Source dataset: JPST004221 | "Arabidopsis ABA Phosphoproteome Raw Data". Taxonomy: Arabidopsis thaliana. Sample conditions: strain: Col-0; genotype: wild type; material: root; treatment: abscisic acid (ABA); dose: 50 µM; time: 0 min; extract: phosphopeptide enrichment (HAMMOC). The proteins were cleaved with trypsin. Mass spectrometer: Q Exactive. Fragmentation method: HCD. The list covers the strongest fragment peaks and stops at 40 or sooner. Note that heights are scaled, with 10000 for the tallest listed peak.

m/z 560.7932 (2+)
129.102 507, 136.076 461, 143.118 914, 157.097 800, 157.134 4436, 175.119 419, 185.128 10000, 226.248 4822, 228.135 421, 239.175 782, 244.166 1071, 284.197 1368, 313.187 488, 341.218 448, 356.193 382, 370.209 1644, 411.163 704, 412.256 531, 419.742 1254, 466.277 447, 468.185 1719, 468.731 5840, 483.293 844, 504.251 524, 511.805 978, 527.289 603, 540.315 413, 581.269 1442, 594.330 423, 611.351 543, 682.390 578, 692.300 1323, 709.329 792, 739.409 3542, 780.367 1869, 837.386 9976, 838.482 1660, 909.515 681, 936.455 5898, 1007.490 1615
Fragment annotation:
- 185.128: b(2)
- 837.386: y(8)
- 936.455: y(9)
- 468.731: y(9)++
- 157.134: a(2)
- 739.409: y(8)-H3PO4
- 780.367: y(7)
- 468.185: y(4)
- 838.482: y(9)-H3PO4
- 370.209: y(4)-H3PO4
- 1007.490: y(10)
- 581.269: y(5)
- 284.197: b(3)
- 692.300: y(6)-NH3
- 419.742: y(9)-H3PO4++
- 244.166: y(2)
- 511.805: precursor-H3PO4++
- 483.293: y(5)-H3PO4
- 157.097: VG internal
- 709.329: y(6)
- 411.163: y(3)
- 909.515: y(10)-H3PO4
- 682.390: y(7)-H3PO4
- 611.351: y(6)-H3PO4
- 412.256: b(5)
- 504.251: y(10)++
- 129.102: y(1)-H2O
- 313.187: y(3)-H3PO4
- 341.218: b(4)
- 228.135: AVG internal
- 540.315: b(6)
- 356.193: VGAQ internal
Possible sequences: {"LAVGAQIGS[Phospho]PK": "99%"}
Calculated mass: 1119.5689 Da; Precursor mass error: +2.6 ppm; Cleavages seen: 9 of 10; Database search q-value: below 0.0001; Observed mass: 1119.572 Da